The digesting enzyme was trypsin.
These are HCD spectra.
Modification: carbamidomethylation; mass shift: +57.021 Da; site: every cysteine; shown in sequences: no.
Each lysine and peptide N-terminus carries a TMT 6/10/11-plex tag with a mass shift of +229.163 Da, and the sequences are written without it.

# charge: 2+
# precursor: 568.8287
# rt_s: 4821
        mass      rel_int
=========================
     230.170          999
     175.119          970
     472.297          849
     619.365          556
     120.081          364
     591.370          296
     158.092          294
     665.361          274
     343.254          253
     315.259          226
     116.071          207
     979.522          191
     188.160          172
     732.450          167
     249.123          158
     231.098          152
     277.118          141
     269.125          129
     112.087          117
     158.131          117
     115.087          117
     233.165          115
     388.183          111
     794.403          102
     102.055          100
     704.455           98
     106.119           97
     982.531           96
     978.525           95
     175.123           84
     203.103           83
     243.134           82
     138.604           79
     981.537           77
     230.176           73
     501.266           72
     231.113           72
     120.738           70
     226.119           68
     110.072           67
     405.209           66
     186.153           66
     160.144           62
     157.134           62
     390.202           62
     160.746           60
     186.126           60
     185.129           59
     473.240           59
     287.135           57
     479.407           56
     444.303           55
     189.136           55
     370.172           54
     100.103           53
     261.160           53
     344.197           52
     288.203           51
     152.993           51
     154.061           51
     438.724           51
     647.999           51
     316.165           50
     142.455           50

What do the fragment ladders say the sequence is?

The precursor ion (m/z 568.8287, charge 2+) has a neutral mass of 1135.643 Da.

y series, read from the C-terminus, starting from water plus a proton (19.018):
y1 175.119: +156.101 = R
y3 405.209: +230.090 = maybe E + T, or M + V; order not shown
y5 665.361: +260.152 = maybe F + L/I; order not shown
y6 794.403: +129.042 = E
Intact peptide (MH+) less the final y ion: 342.25 = L/I with the terminal +229.16

For the b series, read from the N-terminus and start from a proton (1.007):
b1 343.254: +342.247 = L/I with the terminal +229.16
b2 472.297: +129.043 = E
b3 619.365: +147.068 = F
b4 732.450: +113.085 = L/I
From the end of the b ladder to the whole peptide (MH+, less water): 386.19 = a gap, left open

From these steps alone: LEFL[gap 230.090]R. Any L could be I.

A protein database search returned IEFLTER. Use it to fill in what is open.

TE weighs 230.090, for the gap of 230.090.
The peptide's calculated mass is 1135.644 Da.

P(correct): 0.98
Peak annotations:
  175.119 y1
  405.209 y3
  665.361 y5
  794.403 y6
  343.254 b1
  472.297 b2
  619.365 b3
  732.450 b4
  158.092 y1-17
  287.135 y2-17
  388.183 y3-17
  501.266 y4-17
  315.259 a1
  444.303 a2
  591.370 a3
  704.455 a4
  203.103 TE-28 internal
  231.098 TE internal
  233.165 FL-28 internal
  249.123 EF-28 internal
  261.160 FL internal
  277.118 EF internal
  390.202 EFL internal
  102.055 imm(E)
  112.087 imm(R-17)
  120.081 imm(F)
  230.170 intact tag